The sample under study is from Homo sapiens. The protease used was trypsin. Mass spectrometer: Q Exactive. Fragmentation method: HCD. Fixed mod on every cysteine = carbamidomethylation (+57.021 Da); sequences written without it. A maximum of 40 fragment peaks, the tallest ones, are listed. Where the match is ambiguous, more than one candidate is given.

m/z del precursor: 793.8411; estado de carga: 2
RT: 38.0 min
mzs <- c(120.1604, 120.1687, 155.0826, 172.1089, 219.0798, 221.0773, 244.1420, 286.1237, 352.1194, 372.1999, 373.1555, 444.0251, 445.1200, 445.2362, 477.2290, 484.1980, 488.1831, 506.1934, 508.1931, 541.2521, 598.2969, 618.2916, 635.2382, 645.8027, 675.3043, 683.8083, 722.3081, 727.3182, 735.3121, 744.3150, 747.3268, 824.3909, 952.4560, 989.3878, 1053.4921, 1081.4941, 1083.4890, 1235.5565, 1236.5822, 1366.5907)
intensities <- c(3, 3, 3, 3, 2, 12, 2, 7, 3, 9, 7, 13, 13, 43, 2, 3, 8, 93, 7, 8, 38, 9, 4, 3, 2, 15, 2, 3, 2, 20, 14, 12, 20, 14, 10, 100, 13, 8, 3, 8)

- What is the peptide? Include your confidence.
  SRQPEPEQEPGMSD
Conf.: 99%
Other contenders: n/a

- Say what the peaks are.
  b9 (1081.49); y5 (506.19); b5 (598.30); b8 (952.46); b12++ (683.81); y9 (989.39); y2 (221.08); b7 (824.39); a9 (1053.49); b3 (372.20); b11++ (618.29); b11 (1235.56); b12 (1366.59); y5-H2O (488.18); b9++ (541.25); internal PGM (286.12); internal PGMS (373.16); y6 (635.24); y3 (352.12); internal PG (155.08); b13++ (727.32); b2 (244.14); b12-NH3++ (675.30); internal MS (219.08)